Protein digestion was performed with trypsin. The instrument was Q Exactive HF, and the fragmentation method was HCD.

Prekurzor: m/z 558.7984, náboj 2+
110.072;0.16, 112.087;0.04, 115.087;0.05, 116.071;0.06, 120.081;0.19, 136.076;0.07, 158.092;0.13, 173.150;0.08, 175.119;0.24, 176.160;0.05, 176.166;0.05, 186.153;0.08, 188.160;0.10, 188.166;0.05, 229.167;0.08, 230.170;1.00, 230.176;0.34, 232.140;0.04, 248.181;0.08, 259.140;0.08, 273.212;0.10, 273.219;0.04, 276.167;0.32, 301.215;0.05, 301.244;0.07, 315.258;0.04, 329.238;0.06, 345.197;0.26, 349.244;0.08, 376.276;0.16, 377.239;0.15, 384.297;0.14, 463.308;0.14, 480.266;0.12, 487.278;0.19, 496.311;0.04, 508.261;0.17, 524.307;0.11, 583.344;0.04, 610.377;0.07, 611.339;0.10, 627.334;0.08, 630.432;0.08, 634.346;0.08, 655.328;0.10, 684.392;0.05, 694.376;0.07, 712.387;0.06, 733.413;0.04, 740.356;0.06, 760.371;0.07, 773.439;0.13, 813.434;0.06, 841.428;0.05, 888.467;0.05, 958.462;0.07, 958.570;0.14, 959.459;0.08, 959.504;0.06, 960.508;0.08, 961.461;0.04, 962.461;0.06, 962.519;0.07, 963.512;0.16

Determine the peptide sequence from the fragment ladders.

The precursor sits at m/z 558.7984 with charge 2+, so the neutral mass is 1115.582 Da.

y series from the C-terminal end, starting value H2O + H+ (19.018):
y1 175.119: +156.101 = R
y2 276.167: +101.048 = T
y ion 740.356: +464.189 = a stretch of undetermined residues
What remains between the final y ion and the whole peptide (MH+)? 376.23 = F with the terminal +229.16

The b series is read from the N-terminus and starts from a proton (1.007):
b1 377.239: +376.232 = F with the terminal +229.16
b2 524.307: +147.068 = F
b3 611.339: +87.032 = S
b4 712.387: +101.048 = T
b5 841.428: +129.041 = E
The last b ion falls 257.15 short of MH+ minus water, which corresponds to possibly R + T

For the matched peptide, [TMT6plex]-FFSTETR, the calculated mass is 1115.581 Da.

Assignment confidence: confident
Fragment assignments: {"y1": 175.119, "y2": 276.167, "y6": 740.356, "b1": 377.239, "b2": 524.307, "b3": 611.339, "b4": 712.387, "b5": 841.428, "y1-NH3": 158.092, "y2-NH3": 259.140, "b4-H2O": 694.376, "a1": 349.244, "a2": 496.311, "a3": 583.344, "a4": 684.392, "a5": 813.434, "immonium R-NH3": 112.087, "immonium F": 120.081, "intact tag": 230.170}